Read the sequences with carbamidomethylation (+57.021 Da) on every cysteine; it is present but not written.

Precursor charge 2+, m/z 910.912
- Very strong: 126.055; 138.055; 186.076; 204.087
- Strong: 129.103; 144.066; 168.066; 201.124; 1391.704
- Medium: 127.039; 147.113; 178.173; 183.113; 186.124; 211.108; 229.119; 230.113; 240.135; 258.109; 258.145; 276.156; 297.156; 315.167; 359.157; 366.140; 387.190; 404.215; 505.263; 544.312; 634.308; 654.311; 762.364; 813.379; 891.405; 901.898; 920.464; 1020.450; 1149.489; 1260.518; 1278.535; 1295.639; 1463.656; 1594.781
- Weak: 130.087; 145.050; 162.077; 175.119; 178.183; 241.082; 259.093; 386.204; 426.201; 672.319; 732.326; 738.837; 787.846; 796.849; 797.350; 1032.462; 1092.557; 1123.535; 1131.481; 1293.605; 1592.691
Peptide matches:
1. VEGEKEEEEGKDGEEK (95%)
Modified residues: none
Chemical formula: C73H117N19O35
Explained intensity: 21%
Bond coverage: 8 of 15
Precursor neutral mass: 1819.809 Da
Ion assignments: y(1) 147.113 | y(2) 276.156 | y(7) 762.364 | y(8) 891.405 | y(9) 1020.450 | y(10) 1149.489 | y(11) 1278.535 | y(14) 1592.691 | y(14)^2+ 796.849 | b(2) 229.119 | b(6) 672.319 | y(1)-H2O 129.103 | y(1)-NH3 130.087 | y(3)-H2O 387.190 | y(10)-H2O 1131.481 | y(11)-H2O 1260.518 | y(14)-H2O^2+ 787.846 | b(2)-H2O 211.108 | b(6)-H2O 654.311 | a(2) 201.124 | a(3) 258.145 | prec-H2O^2+ 901.898 | y(14)^2+ iso1 797.350

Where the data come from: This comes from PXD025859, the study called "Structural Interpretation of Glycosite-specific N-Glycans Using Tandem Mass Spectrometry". The sample: organism: Mus musculus; material: brain; treatment: sialidase. The protein sample was treated with trypsin for digestion. The spectra come from Orbitrap Fusion Lumos, and fragmentation was by HCD.